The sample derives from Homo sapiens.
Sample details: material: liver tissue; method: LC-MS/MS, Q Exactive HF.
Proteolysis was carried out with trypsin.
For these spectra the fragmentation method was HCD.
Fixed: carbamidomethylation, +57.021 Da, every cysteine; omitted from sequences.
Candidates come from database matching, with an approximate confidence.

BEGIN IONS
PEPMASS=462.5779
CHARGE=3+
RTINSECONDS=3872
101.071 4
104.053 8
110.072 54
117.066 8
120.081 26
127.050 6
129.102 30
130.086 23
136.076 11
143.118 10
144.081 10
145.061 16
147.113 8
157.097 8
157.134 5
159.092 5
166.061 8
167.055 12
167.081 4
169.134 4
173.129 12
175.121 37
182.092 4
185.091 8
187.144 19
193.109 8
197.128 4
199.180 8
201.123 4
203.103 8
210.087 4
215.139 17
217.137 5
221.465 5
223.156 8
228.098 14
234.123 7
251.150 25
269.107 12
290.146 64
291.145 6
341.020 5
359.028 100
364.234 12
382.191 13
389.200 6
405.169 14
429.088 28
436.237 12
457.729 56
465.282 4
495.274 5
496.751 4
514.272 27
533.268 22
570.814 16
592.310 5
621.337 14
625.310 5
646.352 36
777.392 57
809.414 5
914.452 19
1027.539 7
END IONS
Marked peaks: 175.121 is y1 +R | 290.146 is y2 +D | 405.169 is y3 +D | 533.268 is y4 +K | 646.352 is y5 +L | 777.392 is y6 +M | 389.200 is y6++ | 914.452 is y7 +H | 457.729 is y7++ | 1027.539 is y8 +L | 514.272 is y8++ | 570.814 is y9++ +L | 621.337 is y10++ +T | 145.061 is b1 +(carb)-T | 228.098 is b2-H2O | 117.066 is a1 | 187.144 is internal TL-CO | 197.128 is internal TL-H2O | 215.139 is internal TL | 223.156 is internal LH-CO | 251.150 is internal LH | 269.107 is internal HM | 364.234 is internal LLH | 382.191 is internal LHM | 465.282 is internal TLLH | 495.274 is internal LLHM | 104.053 is immonium M | 110.072 is immonium H
Best match: (carb)-TTLLHMLKDDR (confidence 0.99)
Elemental formula: C58H100N18O19S; Theoretical neutral mass: 1384.7133 Da; Precursor mass error: -1.0 ppm; Bond coverage: 10 of 10; Order not fixed by the main ion series: none